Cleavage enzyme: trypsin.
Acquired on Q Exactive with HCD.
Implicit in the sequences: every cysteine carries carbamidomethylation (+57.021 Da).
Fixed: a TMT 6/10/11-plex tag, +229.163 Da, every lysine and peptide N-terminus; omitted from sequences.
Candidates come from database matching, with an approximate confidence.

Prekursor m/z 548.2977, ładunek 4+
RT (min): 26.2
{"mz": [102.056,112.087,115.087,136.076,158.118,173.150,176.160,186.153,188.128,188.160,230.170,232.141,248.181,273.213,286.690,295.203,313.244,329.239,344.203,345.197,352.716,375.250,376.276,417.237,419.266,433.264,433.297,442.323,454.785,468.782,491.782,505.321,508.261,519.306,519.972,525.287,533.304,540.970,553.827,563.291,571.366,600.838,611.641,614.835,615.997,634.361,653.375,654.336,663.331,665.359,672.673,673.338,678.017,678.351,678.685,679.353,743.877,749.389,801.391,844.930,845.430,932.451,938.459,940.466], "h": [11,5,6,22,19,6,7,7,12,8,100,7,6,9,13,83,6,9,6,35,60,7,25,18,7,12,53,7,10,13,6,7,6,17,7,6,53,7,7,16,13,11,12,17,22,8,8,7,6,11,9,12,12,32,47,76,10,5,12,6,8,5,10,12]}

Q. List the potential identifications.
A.
1) N[Deamidated]YKAEYEEDRGK	almost certain, 99%

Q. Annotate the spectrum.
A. 102.056: imm(E), 112.087: imm(R-NH3), 136.076: imm(Y), 230.170: tag ion, 286.690: y3-NH3²⁺, 295.203: y3²⁺, 344.203: y4-NH3²⁺, 345.197: b1, 352.716: y4²⁺, 376.276: y1, 417.237: y5²⁺, 433.264: b3²⁺, 433.297: y2, 468.782: b4²⁺, 508.261: b2, 533.304: b5²⁺, 563.291: y7²⁺, 614.835: b6²⁺, 615.997: y11³⁺, 663.331: y9²⁺, 679.353: b7²⁺, 743.877: b8²⁺, 801.391: b9²⁺

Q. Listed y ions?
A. y1, y2, y3, y4, y5, y7, y9 and y11.